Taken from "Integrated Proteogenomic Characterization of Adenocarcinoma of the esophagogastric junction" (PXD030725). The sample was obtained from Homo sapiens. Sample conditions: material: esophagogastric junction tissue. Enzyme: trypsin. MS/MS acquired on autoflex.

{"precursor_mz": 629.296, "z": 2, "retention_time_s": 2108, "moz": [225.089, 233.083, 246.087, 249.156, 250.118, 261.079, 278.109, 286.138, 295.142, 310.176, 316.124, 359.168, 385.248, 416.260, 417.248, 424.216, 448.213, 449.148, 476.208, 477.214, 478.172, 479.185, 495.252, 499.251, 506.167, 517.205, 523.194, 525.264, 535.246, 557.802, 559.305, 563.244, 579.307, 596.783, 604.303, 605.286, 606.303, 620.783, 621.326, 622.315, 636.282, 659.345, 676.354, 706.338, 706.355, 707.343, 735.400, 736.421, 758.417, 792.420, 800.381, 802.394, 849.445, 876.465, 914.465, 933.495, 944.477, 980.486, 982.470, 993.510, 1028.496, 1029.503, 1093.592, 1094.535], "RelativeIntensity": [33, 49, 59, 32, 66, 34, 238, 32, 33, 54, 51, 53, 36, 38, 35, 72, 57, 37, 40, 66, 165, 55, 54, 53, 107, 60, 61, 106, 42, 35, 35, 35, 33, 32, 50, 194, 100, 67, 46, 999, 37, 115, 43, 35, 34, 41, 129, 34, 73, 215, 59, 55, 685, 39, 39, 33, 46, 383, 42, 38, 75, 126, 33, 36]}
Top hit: YNMGGIPTNYK
Probability: 0.99
Formula: C56H84N14O17S | Share of listed intensity explained: 62% | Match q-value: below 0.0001 | Source protein: Succinate dehydrogenase [ubiquinone] flavoprotein subunit, mitochondrial (SDHA, P31040) | Location: 408-418 | Species: Homo sapiens | Measured neutral mass: 1256.577 Da | Specificity: one end was not made by the enzyme | Residues the ladder does not order: Y10-K11
Peak assignments: y5 at 622.315, y8 at 849.445, y9 at 980.486, b2 at 278.109, y7 at 792.420, y5-NH3 at 605.286, y6 at 735.400, b5-NH3 at 506.167, y4 at 525.264, y3 at 424.216, p-NH3++ at 620.783, a2 at 250.118, b5 at 523.194, internal NM at 246.087, y2 at 310.176, y5-H2O at 604.303, internal PTNY at 476.208, b6 at 636.282, b4-NH3 at 449.148, y10 at 1094.535